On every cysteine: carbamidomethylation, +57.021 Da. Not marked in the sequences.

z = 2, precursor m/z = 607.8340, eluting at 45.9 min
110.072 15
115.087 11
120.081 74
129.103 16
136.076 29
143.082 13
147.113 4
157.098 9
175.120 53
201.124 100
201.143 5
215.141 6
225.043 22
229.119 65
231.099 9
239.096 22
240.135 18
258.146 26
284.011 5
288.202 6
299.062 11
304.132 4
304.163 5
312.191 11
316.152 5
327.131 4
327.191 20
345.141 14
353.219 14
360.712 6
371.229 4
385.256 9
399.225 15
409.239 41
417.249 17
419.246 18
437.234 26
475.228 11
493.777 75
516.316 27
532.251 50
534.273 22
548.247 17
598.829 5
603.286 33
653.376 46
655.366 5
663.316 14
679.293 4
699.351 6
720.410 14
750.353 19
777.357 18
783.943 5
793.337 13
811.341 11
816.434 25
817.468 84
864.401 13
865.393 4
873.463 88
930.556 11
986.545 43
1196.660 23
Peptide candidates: {"DILGYHVIQ[Deamidated]R": 0.99}
Mods: deamidation on Q9 | Mass error: +6.5 ppm | Share of listed intensity explained: 47% | Cleavages seen: 8 of 9 | Protein's organism: Homo sapiens | Neutral mass: 1213.653 Da | Order not fixed by the main ion series: D1-I2
Marked peaks: {"imm. H": 110.072, "imm. Y": 136.076, "y1": 175.120, "a2": 201.124, "b2": 229.119, "y2": 304.163, "y5++": 327.191, "a4": 371.229, "b4": 399.225, "y3": 417.249, "y7++": 437.234, "y8++": 493.777, "y4": 516.316, "precursor-H2O++": 598.829, "y5": 653.376, "b6": 699.351, "y6": 816.434, "y7": 873.463, "y8": 986.545}

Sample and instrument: Sample species: Homo sapiens. Proteins were proteolysed with trypsin. The spectra were recorded with HCD fragmentation.